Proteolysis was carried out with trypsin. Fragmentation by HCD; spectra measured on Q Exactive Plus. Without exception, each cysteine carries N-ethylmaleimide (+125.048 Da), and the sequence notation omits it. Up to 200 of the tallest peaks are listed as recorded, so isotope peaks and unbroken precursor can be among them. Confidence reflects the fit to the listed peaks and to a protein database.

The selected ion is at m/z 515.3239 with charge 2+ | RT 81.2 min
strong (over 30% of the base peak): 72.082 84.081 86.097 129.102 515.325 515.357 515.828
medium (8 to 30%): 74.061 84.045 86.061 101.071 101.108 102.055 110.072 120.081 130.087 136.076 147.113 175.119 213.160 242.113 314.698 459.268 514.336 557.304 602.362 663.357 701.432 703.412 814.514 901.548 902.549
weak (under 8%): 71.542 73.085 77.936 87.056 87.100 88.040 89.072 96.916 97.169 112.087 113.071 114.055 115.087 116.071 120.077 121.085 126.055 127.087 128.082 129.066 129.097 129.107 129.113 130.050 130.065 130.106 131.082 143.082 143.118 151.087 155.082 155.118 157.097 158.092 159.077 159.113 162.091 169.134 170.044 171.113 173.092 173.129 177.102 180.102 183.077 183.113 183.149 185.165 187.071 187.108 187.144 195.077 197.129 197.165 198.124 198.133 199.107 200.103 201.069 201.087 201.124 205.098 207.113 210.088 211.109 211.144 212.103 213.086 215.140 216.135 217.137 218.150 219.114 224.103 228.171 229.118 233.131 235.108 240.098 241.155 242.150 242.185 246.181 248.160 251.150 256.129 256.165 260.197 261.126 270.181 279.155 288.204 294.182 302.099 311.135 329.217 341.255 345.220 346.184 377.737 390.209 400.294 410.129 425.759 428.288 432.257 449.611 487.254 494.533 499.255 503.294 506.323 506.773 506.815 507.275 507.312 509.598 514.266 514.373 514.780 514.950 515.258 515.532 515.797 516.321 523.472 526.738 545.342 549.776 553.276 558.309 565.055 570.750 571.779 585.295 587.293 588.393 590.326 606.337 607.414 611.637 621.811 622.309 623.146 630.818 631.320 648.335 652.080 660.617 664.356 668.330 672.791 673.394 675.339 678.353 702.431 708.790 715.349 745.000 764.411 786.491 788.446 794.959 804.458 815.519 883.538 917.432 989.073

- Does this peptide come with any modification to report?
  No.

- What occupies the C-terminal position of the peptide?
  Arginine, R.

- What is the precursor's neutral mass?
  1028.633 Da, where the mass equals 2 times (m/z − 1.00728).

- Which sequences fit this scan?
  KSLVGLSVAR, 0.99

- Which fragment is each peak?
  imm. V 72.082; imm. V isotope 73.085; imm. K-NH3 84.081; imm. L/I 86.097; imm. L/I isotope 87.100; a1 101.108; imm. R-NH3 112.087; imm. R 129.113; y1-NH3 158.092; y1 175.119; b2-H2O 198.124; b2-NH3 199.107; b2 216.135; internal LVG 270.181; b3 329.217; a4 400.294; b4 428.288; y4 432.257; precursor-H2O++ 506.323; precursor-NH3++ 506.815; precursor++ 515.325; y5 545.342; y6 602.362; y7 701.432; y7 isotope 702.431; y8 814.514; y8 isotope 815.519; y9-H2O 883.538; y9 901.548; y9 isotope 902.549

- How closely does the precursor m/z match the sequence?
  The deviation from the calculated m/z of 515.3244 is -1.0 ppm.

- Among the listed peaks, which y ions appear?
  y1, y4, y5, y6, y7, y8 and y9.